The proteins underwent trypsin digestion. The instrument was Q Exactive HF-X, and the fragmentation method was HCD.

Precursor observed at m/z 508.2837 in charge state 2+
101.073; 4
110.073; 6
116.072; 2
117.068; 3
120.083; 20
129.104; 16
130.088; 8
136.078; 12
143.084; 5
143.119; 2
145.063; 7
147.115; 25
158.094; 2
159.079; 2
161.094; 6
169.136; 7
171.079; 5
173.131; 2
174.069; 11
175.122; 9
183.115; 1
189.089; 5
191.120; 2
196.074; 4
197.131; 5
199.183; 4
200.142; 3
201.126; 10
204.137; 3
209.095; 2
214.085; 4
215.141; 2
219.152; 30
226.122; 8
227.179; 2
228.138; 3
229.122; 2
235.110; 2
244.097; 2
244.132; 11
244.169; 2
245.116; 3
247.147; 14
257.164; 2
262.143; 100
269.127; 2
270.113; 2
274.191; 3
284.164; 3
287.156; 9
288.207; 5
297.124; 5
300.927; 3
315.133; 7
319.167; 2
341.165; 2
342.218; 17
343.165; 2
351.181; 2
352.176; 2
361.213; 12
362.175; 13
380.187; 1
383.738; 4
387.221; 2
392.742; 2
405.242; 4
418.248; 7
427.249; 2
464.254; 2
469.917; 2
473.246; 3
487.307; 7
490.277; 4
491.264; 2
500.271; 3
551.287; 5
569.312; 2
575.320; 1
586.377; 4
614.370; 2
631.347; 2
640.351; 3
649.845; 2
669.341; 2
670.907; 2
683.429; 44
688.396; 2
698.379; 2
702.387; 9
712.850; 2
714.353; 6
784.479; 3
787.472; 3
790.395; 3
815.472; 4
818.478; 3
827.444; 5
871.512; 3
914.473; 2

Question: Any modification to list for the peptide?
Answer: None.

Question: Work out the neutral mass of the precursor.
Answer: Take the m/z, subtract 1.00728, multiply what remains by 2, and you get 1014.553 Da.

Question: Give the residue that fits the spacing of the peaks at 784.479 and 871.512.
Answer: Difference 87.033, in line with serine (S) (residue mass 87.032).

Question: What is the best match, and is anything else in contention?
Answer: GSSTPVNVVR
Confidence: very high

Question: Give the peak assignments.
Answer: y1 = 175.122 | y2 = 274.191 | y4 = 487.307 | y5 = 586.377 | y6 = 683.429 | y6++ = 342.218 | y7 = 784.479 | y7++ = 392.742 | y8 = 871.512 | b2 = 145.063 | y1-NH3 = 158.094 | y2-NH3 = 257.164 | y7-H2O++ = 383.738 | b3-H2O = 214.085 | b4-H2O = 315.133 | a2 = 117.068

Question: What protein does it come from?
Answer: Small ribosomal subunit protein uS5 (rpsE, A0AB35FZU4, Leuconostoc gelidum), residues 131 to 140.

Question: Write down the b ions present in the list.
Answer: b2.

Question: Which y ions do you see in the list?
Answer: y1, y2, y4, y5, y6, y7 and y8.

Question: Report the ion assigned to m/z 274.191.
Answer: m/z 274.191 represents y2, namely the last 2 residues (VR), charge 1+.